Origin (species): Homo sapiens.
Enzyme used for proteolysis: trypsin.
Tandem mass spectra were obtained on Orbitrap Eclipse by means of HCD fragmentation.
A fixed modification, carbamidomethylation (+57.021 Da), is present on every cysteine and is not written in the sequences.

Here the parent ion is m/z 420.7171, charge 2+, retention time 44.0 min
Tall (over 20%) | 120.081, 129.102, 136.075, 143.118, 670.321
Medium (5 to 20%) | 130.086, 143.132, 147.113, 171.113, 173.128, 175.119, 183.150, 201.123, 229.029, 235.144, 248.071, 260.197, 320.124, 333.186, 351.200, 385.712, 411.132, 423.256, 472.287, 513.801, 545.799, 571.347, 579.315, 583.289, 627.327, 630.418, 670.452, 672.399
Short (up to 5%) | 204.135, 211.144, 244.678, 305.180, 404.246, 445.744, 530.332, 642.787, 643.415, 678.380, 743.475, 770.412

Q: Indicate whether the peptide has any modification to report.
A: None.

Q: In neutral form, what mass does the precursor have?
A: Computed: 839.420 Da. Method: (m/z − 1.00728) × 2.

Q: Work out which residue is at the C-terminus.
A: Lysine [K].

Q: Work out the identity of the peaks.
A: y1-H2O (129.102); y1-NH3 (130.086); Imm-Y (136.075); a2 (143.118); y1 (147.113); b2 (171.113); int IS-CO (173.128); int IS (201.123); int SC (248.071); y2 (260.197); int SCY (411.132); y3 (423.256); y4 (583.289); y5 (670.321)

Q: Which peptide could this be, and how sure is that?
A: GISCYLK - 0.98

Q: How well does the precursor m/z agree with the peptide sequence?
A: A theoretical m/z of 420.7178 puts the error at -1.8 ppm.